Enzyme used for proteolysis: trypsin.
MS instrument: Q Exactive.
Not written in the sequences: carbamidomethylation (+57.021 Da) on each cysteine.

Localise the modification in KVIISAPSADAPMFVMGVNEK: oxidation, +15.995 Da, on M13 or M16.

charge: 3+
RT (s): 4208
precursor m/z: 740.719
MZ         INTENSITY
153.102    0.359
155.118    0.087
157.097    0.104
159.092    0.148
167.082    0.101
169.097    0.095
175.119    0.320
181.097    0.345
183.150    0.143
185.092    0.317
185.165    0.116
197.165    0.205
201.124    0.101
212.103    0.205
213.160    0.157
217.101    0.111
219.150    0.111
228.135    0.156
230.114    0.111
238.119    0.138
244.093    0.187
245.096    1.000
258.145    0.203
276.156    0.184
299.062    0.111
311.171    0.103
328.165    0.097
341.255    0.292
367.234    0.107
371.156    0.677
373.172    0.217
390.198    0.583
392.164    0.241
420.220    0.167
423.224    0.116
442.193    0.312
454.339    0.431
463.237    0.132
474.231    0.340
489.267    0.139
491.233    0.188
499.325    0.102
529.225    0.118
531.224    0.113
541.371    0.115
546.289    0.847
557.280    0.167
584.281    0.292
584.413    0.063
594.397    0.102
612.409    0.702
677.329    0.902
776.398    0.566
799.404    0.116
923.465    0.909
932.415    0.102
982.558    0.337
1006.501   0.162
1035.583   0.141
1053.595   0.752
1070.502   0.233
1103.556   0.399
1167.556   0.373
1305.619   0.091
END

Judged by y6 at 677.329, y7 at 776.398 and y8 at 923.465, the fit is to M13 and not to M16. The modification sits at M13, so the peptide is KVIISAPSADAPM[+15.9949]FVMGVNEK.

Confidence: secure
Ion assignments: 245.10 = internal PM[+15.9949], 923.47 = y8, 677.33 = y6, 546.29 = y5, 1053.60 = b11, 612.41 = b6, 371.16 = internal PSAD, 390.20 = y3, 776.40 = y7, 454.34 = b4, 1103.56 = y10-CH4SO, 1167.56 = y10, 982.56 = b10, 185.09 = internal PS, 442.19 = internal PSADA, 584.28 = y10++, 341.26 = b3, 392.16 = internal PM[+15.9949]F, 1070.50 = y9, 373.17 = y3-NH3, 258.15 = y2-H2O, 491.23 = internal PM[+15.9949]FV, 244.09 = internal NE, 276.16 = y2, 1006.50 = y9-CH4SO, 213.16 = internal VI, 1035.58 = b11-H2O, 489.27 = y4, 185.17 = internal VI-CO, 541.37 = b5, 217.10 = internal PM[+15.9949]-CO, 157.10 = internal GV, 594.40 = b6-H2O, 167.08 = internal PS-H2O, 201.12 = internal IS, 169.10 = internal AP, 584.41 = a6